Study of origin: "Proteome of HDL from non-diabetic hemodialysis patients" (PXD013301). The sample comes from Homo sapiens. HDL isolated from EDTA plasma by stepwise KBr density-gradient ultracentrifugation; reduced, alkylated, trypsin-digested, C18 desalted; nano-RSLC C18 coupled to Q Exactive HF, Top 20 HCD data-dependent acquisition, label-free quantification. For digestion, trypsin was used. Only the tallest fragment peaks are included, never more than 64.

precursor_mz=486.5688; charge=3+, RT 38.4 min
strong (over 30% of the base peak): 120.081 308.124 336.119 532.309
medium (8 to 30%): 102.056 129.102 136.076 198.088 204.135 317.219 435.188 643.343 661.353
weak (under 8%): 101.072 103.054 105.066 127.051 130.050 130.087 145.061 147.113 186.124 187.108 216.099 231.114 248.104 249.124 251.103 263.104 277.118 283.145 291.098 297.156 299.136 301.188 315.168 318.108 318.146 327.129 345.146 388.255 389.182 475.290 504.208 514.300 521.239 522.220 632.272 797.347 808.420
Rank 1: [Carbamidomethyl]-DYVSQFEGSALGK
ID confidence: medium, 65%
Other candidates: D[Carbamidomethyl]YVSQFEGSALGK (very low, 10%)
Labelled peaks, assuming the first: 101.072 imm Q, 102.056 imm E, 120.081 imm F, 129.102 y1-H2O, 130.087 y1-NH3, 136.076 imm Y, 145.061 a1, 147.113 y1, 186.124 y2-H2O, 187.108 y2-NH3, 198.088 internal-SQ-H2O, 204.135 y2, 216.099 internal-SQ, 249.124 internal-FE-CO, 277.118 internal-FE, 297.156 internal-VSQ-H2O, 308.124 a2, 315.168 internal-VSQ, 317.219 y3, 318.108 b2-H2O, 336.119 b2, 388.255 y4, 435.188 b3, 475.290 y5, 504.208 b4-H2O, 514.300 y6-H2O, 522.220 b4, 532.309 y6, 632.272 b5-H2O, 643.343 y7-H2O, 661.353 y7, 797.347 b6, 808.420 y8